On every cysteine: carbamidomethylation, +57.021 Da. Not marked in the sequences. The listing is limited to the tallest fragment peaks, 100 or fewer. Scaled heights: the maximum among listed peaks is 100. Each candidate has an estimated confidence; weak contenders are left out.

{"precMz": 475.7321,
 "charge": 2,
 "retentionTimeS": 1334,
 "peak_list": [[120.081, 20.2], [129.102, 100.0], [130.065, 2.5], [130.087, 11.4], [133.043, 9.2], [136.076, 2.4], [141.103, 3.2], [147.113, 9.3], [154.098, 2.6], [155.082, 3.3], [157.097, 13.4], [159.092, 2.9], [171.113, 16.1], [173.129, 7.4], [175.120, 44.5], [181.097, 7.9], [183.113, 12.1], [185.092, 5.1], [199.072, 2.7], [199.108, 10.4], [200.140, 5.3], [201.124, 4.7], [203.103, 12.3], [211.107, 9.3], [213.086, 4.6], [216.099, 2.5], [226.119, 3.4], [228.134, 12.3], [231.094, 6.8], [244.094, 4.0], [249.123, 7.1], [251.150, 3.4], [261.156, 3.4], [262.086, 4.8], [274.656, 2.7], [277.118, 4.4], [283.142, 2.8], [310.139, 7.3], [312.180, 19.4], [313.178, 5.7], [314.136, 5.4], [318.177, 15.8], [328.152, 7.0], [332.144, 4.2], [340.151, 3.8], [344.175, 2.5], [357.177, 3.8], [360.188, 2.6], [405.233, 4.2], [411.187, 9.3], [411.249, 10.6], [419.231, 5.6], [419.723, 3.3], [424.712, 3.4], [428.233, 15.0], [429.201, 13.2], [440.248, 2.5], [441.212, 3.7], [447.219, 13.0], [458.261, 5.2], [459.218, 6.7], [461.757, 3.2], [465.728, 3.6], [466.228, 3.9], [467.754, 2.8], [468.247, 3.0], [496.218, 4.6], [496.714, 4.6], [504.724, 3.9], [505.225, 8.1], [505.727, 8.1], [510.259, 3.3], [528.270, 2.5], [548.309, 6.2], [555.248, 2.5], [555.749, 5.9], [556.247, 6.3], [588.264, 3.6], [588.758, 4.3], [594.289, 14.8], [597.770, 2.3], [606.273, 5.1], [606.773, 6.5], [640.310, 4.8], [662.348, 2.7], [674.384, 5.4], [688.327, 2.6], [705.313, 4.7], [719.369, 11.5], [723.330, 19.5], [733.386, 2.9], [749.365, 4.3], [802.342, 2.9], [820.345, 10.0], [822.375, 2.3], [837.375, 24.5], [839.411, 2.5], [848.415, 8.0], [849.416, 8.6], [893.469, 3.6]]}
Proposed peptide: LNEFEGNK (very high, 99%)
Modified residues: none; Formula: C41H63N11O15; Error: -0.9 ppm; Share of listed intensity explained: 36%; Bond coverage: 7 of 7; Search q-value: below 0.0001; Source protein: Cystatin fetuin-A-type domain-containing protein (ahsg1, A0A8P4FWC9); Protein's organism: Dicentrarchus labrax; Precursor neutral mass: 949.450 Da
Ions assigned:
| m/z | ion |
|---|---|
| 120.081 | immonium F |
| 129.102 | y1-18 |
| 130.087 | y1-17 |
| 147.113 | y1 |
| 200.140 | a2 |
| 211.107 | b2-17 |
| 228.134 | b2 |
| 261.156 | y2 |
| 318.177 | y3 |
| 340.151 | b3-17 |
| 357.177 | b3 |
| 447.219 | y4 |
| 594.289 | y5 |
| 705.313 | y6-18 |
| 723.330 | y6 |
| 820.345 | y7-17 |
| 837.375 | y7 |

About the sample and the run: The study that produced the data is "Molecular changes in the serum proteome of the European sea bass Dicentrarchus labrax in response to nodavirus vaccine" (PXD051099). organism=Dicentrarchus labrax. Sample conditions: material: blood serum. The digest was prepared with trypsin. Acquired on Orbitrap Exploris 480.